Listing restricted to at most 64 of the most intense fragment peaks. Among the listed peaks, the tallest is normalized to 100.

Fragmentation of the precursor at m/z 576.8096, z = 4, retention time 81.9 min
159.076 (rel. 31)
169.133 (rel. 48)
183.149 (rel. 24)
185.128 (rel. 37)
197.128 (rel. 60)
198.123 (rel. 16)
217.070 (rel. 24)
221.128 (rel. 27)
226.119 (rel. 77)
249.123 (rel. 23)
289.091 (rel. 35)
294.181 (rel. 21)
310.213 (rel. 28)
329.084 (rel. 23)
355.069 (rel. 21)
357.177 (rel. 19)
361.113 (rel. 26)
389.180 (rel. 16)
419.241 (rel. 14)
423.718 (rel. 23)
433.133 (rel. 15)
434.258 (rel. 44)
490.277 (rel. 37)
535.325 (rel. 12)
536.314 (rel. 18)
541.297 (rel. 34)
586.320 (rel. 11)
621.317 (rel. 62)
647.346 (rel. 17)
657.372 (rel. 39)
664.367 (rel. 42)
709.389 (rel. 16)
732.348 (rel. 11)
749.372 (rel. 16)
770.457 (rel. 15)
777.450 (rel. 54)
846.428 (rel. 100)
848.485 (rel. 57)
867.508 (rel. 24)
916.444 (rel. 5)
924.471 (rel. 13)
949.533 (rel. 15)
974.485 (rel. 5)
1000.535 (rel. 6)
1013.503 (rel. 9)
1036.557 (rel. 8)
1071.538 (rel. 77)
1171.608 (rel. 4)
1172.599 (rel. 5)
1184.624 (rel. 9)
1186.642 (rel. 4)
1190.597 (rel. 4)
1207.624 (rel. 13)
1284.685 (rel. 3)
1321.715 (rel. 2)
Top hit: ALLQDPASQPVLPQPQMAFPR
Certainty: secure
Elemental formula: C104H166N28O29S
Error: -0.1 ppm
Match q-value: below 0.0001
Observed mass: 2303.209 Da
Stretches of unproven order: A1-L2, L3-D5, P6-A7, S8-Q9, P10-V11, F19-R21
Labelled peaks:
159.076 (rel. 31) ?
169.133 (rel. 48) ?
183.149 (rel. 24) ?
185.128 (rel. 37) b2
197.128 (rel. 60) ?
198.123 (rel. 16) ?
217.070 (rel. 24) ?
221.128 (rel. 27) ?
226.119 (rel. 77) ?
249.123 (rel. 23) ?
289.091 (rel. 35) ?
294.181 (rel. 21) ?
310.213 (rel. 28) int. PVL
329.084 (rel. 23) ?
355.069 (rel. 21) ?
357.177 (rel. 19) int. LQD
361.113 (rel. 26) ?
389.180 (rel. 16) ?
419.241 (rel. 14) y3
423.718 (rel. 23) y7++
433.133 (rel. 15) ?
434.258 (rel. 44) ?
490.277 (rel. 37) y4
535.325 (rel. 12) int. PVLPQ
536.314 (rel. 18) ?
541.297 (rel. 34) b5
586.320 (rel. 11) ?
621.317 (rel. 62) y5
647.346 (rel. 17) ?
657.372 (rel. 39) ?
664.367 (rel. 42) ?
709.389 (rel. 16) b7
732.348 (rel. 11) y6-NH3
749.372 (rel. 16) y6
770.457 (rel. 15) ?
777.450 (rel. 54) ?
846.428 (rel. 100) y7
848.485 (rel. 57) ?
867.508 (rel. 24) ?
916.444 (rel. 5) ?
924.471 (rel. 13) b9
949.533 (rel. 15) ?
974.485 (rel. 5) y8
1000.535 (rel. 6) ?
1013.503 (rel. 9) ?
1036.557 (rel. 8) ?
1071.538 (rel. 77) y9
1171.608 (rel. 4) ?
1172.599 (rel. 5) ?
1184.624 (rel. 9) y10
1186.642 (rel. 4) ?
1190.597 (rel. 4) ?
1207.624 (rel. 13) ?
1284.685 (rel. 3) ?
1321.715 (rel. 2) ?

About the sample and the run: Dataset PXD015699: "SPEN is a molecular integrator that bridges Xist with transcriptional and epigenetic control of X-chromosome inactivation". Species sampled: Mus musculus. Sample details: material: nuclear extract; extract: GFP-trap immunoprecipitate. Enzyme: trypsin. Fragmentation by HCD; spectra measured on Q Exactive HF-X.